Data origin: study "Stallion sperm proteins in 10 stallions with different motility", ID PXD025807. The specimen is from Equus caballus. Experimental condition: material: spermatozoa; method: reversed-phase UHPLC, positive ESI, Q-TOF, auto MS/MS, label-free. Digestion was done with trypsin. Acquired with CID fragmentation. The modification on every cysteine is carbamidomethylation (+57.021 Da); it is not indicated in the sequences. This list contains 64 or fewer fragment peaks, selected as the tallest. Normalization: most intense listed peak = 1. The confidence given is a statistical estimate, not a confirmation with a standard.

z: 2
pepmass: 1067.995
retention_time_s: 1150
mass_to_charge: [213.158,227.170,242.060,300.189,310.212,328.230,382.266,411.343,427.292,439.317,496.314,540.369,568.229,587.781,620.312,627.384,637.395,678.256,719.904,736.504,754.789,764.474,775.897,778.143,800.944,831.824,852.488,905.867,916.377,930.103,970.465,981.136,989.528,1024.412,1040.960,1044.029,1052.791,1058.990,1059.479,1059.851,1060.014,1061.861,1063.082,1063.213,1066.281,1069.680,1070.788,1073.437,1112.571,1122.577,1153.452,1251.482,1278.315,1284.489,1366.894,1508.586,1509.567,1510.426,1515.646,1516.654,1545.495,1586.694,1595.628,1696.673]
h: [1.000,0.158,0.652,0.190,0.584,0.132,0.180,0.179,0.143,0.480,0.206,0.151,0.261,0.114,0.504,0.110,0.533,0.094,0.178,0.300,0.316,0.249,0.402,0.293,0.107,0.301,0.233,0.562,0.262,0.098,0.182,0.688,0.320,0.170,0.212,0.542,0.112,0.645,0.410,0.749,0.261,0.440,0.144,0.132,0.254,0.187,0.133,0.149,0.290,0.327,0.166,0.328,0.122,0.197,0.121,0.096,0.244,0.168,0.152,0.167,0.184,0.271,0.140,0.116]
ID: VIIITSHSMEECDALCTR
Match confidence: 99%
Other contenders: none close
Elemental formula: C87H147N25O31S3
Theoretical neutral mass: 2133.9857 Da
Matched intensity: 31%
Bonds covered: 10 of 17
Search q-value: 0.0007
Protein: ATP binding cassette subfamily A member 14 (ABCA14, F6UX18)
Protein's organism: Equus caballus
Neutral mass: 2133.975 Da
Fragment annotation: b2+ at 213.158, b4+ at 439.317, b5+ at 540.369, y9-H2O++ at 568.229, y5+ at 620.312, y12++ at 754.789, b7+ at 764.474, y8+ at 1024.412, parent-H2O++ at 1058.990, parent-NH3++ at 1059.479, y9+ at 1153.452, y10+ at 1284.489, y12+ at 1508.586, b13+ at 1515.646, b13+ isotope at 1516.654, b14+ at 1586.694, y13+ at 1595.628, y14+ at 1696.673